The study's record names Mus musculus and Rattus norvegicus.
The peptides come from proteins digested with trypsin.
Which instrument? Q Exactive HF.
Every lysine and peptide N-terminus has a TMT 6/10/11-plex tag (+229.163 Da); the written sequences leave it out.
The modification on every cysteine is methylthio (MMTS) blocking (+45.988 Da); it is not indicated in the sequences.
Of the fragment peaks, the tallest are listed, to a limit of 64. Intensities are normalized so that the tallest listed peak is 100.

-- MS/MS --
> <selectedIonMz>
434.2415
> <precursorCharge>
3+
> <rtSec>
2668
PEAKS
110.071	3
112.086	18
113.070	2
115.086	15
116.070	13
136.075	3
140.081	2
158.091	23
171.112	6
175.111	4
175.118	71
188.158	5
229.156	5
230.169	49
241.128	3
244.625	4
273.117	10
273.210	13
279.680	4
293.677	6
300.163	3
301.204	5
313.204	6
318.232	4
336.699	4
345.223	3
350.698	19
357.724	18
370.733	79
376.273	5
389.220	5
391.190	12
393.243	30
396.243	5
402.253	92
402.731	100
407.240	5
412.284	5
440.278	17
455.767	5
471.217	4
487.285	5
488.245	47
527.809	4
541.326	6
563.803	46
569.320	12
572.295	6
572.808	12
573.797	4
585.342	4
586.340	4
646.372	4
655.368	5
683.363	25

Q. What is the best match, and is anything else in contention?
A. {"ARENIPTDR": "99%"}

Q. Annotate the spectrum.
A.
112.09  imm R-NH3
158.09  y1-NH3+
175.12  y1+
229.16  b2++
230.17  tag ion
244.63  y4++
273.12  y2-NH3+
273.21  a1+
293.68  b3++
301.20  b1+
350.70  b4++
391.19  y3+
407.24  b5++
440.28  b2-NH3+
455.77  b6++
471.22  y4-NH3+
488.25  y4+
563.80  b8++
569.32  b3-NH3+
586.34  b3+
683.36  b4-NH3+

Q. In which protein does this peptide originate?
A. Pre-mRNA-processing factor 6 (Prpf6, Q91YR7, Mus musculus), residues 456 to 464 (other genes whose proteins hold it: 2).

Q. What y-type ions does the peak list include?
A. y1, y3 and y4.